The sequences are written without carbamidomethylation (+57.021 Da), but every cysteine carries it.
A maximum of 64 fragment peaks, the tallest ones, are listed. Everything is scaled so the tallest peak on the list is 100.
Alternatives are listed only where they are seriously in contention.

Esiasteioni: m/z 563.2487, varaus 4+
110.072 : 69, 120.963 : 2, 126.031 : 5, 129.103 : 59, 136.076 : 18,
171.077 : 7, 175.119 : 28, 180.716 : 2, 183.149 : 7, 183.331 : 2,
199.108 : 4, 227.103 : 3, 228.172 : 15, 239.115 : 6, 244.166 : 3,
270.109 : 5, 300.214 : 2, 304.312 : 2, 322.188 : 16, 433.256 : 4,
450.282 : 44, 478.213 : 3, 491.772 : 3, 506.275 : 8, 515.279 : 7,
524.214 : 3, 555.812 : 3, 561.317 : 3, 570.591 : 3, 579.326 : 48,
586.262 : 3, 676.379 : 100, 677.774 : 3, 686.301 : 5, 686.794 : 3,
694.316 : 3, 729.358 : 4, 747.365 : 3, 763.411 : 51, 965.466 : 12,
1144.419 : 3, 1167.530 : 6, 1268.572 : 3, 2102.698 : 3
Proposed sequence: KVSEAS[Phospho]YHTSDSDSPEKFR
ID confidence: about even, 50%
Alternative assignments: KVS[Phospho]EASYHTSDSDSPEKFR (less likely, 25%); KVSEASYHT[Phospho]SDSDSPEKFR (less likely, 20%)
The doubt is over which residue is modified.
Protein match: START domain-containing protein (A0A913YAM3)
Position in protein: 253-271
Protein's organism: Exaiptasia diaphana
Precursor neutral mass: 2248.966 Da
Assigned peaks (top candidate):
175.119 → y1
322.188 → y2
450.282 → y3
579.326 → y4
676.379 → y5
763.411 → y6
965.466 → y8
1167.530 → y10
1268.572 → y11
228.172 → b2
515.279 → b5
433.256 → y3-NH3
561.317 → y4-H2O
694.316 → y12-H2O^2
747.365 → b7-H3PO4
677.774 → b12-H2O^2
199.108 → internal-PE-CO
227.103 → internal-PE
239.115 → internal-HT
110.072 → imm(H)
136.076 → imm(Y)

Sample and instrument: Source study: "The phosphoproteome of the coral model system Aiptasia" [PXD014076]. Sampled organism(s): Exaiptasia diaphana. The protease here was trypsin. Fragment peaks have been charge-reduced to 1+ wherever their charge could be determined.